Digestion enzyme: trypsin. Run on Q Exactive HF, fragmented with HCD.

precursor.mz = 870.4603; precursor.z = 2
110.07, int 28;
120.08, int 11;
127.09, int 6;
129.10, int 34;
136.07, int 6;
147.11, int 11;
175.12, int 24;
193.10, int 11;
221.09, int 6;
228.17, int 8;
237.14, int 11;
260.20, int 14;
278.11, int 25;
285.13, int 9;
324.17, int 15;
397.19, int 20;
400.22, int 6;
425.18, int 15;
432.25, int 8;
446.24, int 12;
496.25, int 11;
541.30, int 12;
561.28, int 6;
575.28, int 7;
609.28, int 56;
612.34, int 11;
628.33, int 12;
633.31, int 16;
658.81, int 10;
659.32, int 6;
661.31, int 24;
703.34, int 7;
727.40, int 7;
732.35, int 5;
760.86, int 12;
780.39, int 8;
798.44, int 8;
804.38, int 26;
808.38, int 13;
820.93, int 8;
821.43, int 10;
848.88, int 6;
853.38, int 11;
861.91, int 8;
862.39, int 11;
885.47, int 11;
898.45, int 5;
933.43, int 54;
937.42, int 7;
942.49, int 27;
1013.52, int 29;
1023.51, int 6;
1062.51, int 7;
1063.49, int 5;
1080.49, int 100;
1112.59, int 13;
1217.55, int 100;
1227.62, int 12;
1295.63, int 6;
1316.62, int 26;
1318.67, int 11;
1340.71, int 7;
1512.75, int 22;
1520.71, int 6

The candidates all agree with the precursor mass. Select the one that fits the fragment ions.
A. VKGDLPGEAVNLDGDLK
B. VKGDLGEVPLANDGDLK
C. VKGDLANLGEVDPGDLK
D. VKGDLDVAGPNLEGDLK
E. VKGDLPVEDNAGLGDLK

VKGDLDVAGPNLEGDLK, candidate D. In terms of matched b and y ions, the counts are 9 for A, 13 for B, 9 for C, 17 for D and 9 for E.

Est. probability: 99%
Annotated peaks:
y1-H2O 129.10
y10 1013.52
y9 942.49
y15 1512.75
y2 260.20
y11 1112.59
y12 1227.62
b6 628.33
y8 885.47
y1 147.11
y16++ iso1 821.43
b8 798.44
b2 228.17
y4 432.25
y16++ 820.93
y13 1340.71
b7 727.40
y5 561.28
b4 400.22
b15-NH3++ 732.35